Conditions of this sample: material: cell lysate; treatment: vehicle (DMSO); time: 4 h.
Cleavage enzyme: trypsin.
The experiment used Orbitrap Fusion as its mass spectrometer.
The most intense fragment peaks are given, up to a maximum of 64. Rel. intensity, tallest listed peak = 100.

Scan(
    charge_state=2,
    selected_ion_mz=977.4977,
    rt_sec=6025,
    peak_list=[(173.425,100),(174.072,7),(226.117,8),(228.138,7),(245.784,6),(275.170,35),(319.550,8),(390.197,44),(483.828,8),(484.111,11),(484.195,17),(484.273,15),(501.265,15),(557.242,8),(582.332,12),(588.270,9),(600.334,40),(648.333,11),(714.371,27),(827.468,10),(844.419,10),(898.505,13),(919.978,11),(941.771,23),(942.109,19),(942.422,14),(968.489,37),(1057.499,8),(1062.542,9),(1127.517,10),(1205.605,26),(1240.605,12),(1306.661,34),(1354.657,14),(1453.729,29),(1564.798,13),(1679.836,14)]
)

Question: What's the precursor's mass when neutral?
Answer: The calculation (m/z − 1.00728) × 2 returns 1952.981 Da.

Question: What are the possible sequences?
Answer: DKTGVFTGSYAINPLN(deam)GAK, probability 99%

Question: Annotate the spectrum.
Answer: b2-H2O = 226.117, y3 = 275.170, y4 = 390.197, b5 = 501.265, y6 = 600.334, b6 = 648.333, y7 = 714.371, y8 = 827.468, y9 = 898.505, y18^2 = 919.978, p-H2O^2 = 968.489, y12 = 1205.605, b12 = 1240.605, y13 = 1306.661, b13 = 1354.657, y14 = 1453.729, b15 = 1564.798, b16 = 1679.836